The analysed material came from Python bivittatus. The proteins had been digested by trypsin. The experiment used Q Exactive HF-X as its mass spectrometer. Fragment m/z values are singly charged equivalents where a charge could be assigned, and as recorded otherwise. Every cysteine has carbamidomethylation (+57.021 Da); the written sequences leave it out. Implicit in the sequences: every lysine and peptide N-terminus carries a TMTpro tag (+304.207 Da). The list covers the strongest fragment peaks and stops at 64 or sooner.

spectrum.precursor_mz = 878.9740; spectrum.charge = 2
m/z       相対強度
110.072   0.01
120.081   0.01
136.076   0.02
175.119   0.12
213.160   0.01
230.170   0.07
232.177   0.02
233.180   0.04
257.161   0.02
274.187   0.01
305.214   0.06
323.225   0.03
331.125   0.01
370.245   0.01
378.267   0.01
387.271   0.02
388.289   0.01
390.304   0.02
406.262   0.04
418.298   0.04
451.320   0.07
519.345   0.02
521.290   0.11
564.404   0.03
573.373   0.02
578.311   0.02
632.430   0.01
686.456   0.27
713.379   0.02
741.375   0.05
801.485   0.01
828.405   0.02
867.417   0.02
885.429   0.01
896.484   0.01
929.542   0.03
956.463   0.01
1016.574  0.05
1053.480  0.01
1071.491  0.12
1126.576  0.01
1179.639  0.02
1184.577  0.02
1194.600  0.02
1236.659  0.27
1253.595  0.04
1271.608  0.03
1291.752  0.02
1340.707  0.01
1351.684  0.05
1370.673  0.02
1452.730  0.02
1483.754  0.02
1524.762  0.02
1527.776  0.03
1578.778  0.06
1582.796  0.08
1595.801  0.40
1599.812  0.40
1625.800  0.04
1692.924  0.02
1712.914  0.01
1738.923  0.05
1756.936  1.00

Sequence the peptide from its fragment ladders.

The precursor ion at m/z 878.9740 carries charge 2+, so its neutral mass is 1755.933 Da.

Take water plus a proton (19.018) as the start and read the y series from the C-terminus:
y1 175.119: +156.101 = R
y2 274.187: +99.068 = V
y3 387.271: +113.084 = L/I
y5 573.373: +186.102 = possibly S + V
y6 686.456: +113.083 = L/I
y7 801.485: +115.029 = D
y 929.542: +128.057 = possibly Q, or A + G
y 1016.574: +87.032 = S
y 1179.639: +163.065 = Y
y 1236.659: +57.020 = G
y 1351.684: +115.025 = D
Spacing between the final y ion and MH+: 405.26 = T with the terminal +304.21

b ladder (N-terminus first), start = proton (1.007):
b1 406.262: +405.255 = T with the terminal +304.21
b2 521.290: +115.028 = D
b3 578.311: +57.021 = G
b4 741.375: +163.064 = Y
b5 828.405: +87.030 = S
b6 885.429: +57.024 = G
b7 956.463: +71.034 = A
b8 1071.491: +115.028 = D
b9 1184.577: +113.086 = L/I
b10 1271.608: +87.031 = S
b11 1370.673: +99.065 = V
b12 1483.754: +113.081 = L/I
Remainder from the last b ion to MH+ minus water: 255.18 = possibly R + V

Peptide matched to the spectrum: TDGYSGADISVIVR, computed mass 1755.933 Da. The mass differences alone cannot distinguish L from I.

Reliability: near certain
Fragment matches:
- immonium Y, 136.076
- y1, 175.119
- y2-NH3, 257.161
- y2, 274.187
- whole tag, 305.214
- internal-SGAD, 331.125
- y3-NH3, 370.245
- a1, 378.267
- y3, 387.271
- b1, 406.262
- b2, 521.290
- y5, 573.373
- b3, 578.311
- y6, 686.456
- a4, 713.379
- b4, 741.375
- y7, 801.485
- b5, 828.405
- b6-H2O, 867.417
- b6, 885.429
- y9, 929.542
- b7, 956.463
- y10, 1016.574
- b8-H2O, 1053.480
- b8, 1071.491
- y11, 1179.639
- b9, 1184.577
- y12, 1236.659
- b10-H2O, 1253.595
- b10, 1271.608
- y13, 1351.684
- b11, 1370.673
- b12, 1483.754
- p, 1756.936